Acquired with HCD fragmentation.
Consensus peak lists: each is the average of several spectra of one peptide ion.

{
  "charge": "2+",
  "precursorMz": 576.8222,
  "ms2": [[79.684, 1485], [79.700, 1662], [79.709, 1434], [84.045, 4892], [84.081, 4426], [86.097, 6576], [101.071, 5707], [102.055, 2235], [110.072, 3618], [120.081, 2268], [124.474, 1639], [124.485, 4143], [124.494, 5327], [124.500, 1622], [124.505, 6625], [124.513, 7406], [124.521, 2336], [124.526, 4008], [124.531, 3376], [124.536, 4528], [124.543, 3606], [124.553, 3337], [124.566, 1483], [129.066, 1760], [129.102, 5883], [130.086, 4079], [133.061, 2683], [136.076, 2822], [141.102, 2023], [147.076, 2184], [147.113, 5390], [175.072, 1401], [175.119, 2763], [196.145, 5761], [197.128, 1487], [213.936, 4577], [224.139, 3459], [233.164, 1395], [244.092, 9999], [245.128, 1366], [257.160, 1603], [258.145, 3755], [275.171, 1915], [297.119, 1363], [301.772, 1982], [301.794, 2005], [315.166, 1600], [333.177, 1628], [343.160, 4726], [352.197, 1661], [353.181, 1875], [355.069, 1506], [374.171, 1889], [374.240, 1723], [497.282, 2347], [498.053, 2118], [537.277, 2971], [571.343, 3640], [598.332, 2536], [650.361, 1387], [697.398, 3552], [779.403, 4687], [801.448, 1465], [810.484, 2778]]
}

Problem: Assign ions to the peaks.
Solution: 175.119 y1 +R; 497.282 y5; 598.332 y6 +T; 697.398 y7 +V; 810.484 y8 +I; 244.092 b2 +DQ; 343.160 b3 +V; 315.166 a3; 84.045 Imm-Q-NH3; 86.097 Imm-L/I; 101.071 Imm-Q

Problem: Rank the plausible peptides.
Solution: DQVIVTPAPGR, confident

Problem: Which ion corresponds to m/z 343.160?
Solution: m/z: 343.160 | Ion: b3 | Description: the first 3 residues (DQV), charge 1+

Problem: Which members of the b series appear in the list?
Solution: b2 and b3.

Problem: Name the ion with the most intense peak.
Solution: m/z 244.092 is labelled b2, which refers to the first 2 residues (DQ), charge 1+.

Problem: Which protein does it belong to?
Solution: Lhr helicase/uracil glycosylase (lhr, P30015), residues 603 to 613.